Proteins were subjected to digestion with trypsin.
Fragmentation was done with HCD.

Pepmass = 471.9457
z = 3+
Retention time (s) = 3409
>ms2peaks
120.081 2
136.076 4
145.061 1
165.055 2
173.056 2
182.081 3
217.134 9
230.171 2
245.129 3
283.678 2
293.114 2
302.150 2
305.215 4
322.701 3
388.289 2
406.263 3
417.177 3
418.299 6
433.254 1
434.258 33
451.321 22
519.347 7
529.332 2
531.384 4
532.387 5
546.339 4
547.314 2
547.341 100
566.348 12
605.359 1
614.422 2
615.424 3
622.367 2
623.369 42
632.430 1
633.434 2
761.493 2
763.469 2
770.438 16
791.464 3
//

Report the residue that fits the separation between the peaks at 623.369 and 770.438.
Spacing 147.069 -> phenylalanine (F), residue mass 147.068.

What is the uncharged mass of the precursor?
Neutral mass: 1412.815 Da; formula: (m/z − 1.00728) × 3.

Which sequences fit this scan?
[+304.2071]-ELPFGDK[+304.2071] (confidence 99%)

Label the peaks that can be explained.
immonium F: 120.08
internal-GD-CO: 145.06
internal-GD: 173.06
internal-PF-CO: 217.13
internal-PF: 245.13
y2(2+): 283.68
internal-PFG: 302.15
whole tag: 305.22
a1: 406.26
internal-PFGD: 417.18
b1: 434.26
y1: 451.32
a2: 519.35
b2-H2O: 529.33
b2: 547.34
y2: 566.35
y3-H2O: 605.36
y3: 623.37
a4: 763.47
y4: 770.44
b4: 791.46